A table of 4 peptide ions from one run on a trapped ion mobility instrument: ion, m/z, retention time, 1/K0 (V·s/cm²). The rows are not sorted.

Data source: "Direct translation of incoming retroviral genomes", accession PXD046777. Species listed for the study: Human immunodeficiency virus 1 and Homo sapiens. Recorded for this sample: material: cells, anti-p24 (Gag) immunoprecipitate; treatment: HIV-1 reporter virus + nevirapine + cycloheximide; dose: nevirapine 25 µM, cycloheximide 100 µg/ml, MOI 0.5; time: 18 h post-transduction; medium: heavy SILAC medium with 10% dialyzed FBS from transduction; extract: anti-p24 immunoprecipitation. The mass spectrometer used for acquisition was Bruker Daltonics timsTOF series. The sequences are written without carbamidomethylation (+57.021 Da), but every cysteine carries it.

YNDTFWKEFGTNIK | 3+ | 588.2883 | 27.3 min | 0.847
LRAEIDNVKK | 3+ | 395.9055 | 5.2 min | 0.724
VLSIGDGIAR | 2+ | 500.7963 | 18.6 min | 0.856
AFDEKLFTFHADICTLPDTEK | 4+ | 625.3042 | 29.4 min | 0.917